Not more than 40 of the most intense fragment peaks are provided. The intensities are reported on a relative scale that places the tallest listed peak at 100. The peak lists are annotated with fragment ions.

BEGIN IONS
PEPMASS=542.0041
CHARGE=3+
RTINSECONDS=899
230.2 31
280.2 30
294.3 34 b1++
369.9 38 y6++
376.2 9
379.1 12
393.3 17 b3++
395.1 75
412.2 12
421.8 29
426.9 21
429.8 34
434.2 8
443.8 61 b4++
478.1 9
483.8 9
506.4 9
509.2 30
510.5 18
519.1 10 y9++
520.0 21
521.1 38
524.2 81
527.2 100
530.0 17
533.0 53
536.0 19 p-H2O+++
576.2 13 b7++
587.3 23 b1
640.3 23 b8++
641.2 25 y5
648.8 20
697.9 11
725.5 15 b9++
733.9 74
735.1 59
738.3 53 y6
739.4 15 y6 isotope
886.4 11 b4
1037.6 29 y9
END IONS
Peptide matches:
* [+229.1629]-K[+229.1629]PTTPPAQK[+42.0106]R (firm, 99%)
PTMs: a TMT 6/10/11-plex tag on the N-terminus, a TMT 6/10/11-plex tag on K1 and acetylation on K9
Formula: C67[13C]8H128N18[15N]2O19
Calculated mass: 1622.9874 Da
Precursor error: +1.9 ppm
Intensity explained: 32%
Cleavages seen: 7 of 9
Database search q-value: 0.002
Precursor neutral mass: 1622.990 Da
Order not fixed by the main ion series: P2-T3, P6-A7

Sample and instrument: The sample analysed here came from Homo sapiens. Experimental condition: material: cells; health: high grade serous ovarian cancer; extract: acetyl-lysine peptide enrichment (acetylome); multiplexed conditions: cell line pairs (platinum-sensitive and resistant), carboplatin 8 h, 24 h or vehicle, plus bridge channel. Digestion of the proteins employed trypsin. The instrument was Orbitrap Fusion, and the fragmentation method was CID. MS2 resolution: low (0.5 m/z tolerance).